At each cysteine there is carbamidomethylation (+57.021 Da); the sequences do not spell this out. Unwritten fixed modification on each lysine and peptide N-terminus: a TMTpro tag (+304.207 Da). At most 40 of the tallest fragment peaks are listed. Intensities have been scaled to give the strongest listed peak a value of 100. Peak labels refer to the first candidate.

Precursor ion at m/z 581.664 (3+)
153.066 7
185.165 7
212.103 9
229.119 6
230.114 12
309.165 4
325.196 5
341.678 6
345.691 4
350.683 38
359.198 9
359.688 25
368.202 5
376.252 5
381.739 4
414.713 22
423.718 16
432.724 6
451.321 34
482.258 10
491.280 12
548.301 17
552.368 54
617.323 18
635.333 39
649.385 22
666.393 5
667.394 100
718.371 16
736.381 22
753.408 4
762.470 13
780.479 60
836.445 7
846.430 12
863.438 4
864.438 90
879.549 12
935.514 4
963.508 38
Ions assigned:
* 451.321 = y1 +K
* 552.368 = y2 +T
* 667.394 = y3 +D
* 780.479 = y4 +I
* 879.549 = y5 +V
* 376.252 = b1 +A
* 491.280 = b2 +D
* 548.301 = b3 +G
* 635.333 = b4 +S
* 736.381 = b5 +T
* 864.438 = b6 +Q
* 963.508 = b7 +V
* 649.385 = y3-H2O
* 325.196 = y3-H2O 2+
* 762.470 = y4-H2O
* 381.739 = y4-H2O 2+
* 617.323 = b4-H2O
* 718.371 = b5-H2O
* 846.430 = b6-H2O
* 836.445 = a6
* 935.514 = a7
* 212.103 = int. TQ-H2O
* 229.119 = int. ID
* 230.114 = int. TQ
Call: ADGSTQVIDTK, probability 99%
Modifications: only the fixed ones | Elemental formula: C62[13C]14H129N15[15N]4O26 | Intensity explained: 78% | Backbone bonds with an ion: 10 of 10 | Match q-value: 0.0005 | Protein: Dihydrolipoyl dehydrogenase, mitochondrial (Dld, O08749) | Position in protein: 167-177 | Observed mass: 1741.970 Da | Order taken from the database: none

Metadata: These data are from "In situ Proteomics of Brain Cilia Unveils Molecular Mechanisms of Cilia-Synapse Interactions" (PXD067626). The biological material was derived from Mus musculus. Proximity biotinylation with an Arl13b-TurboID knock-in mouse was used to map the proteome of primary cilia in brain and compare it with kidney cilia. Streptavidin-enriched biotinylated proteins from TurboID and control tissues were quantified by multiplexed TMTpro proteomics after high-pH fractionation. Experimental condition: extract: streptavidin-enriched biotinylated proteins; fraction: fraction 4. Proteolytic enzyme: trypsin. Spectra were acquired by HCD fragmentation.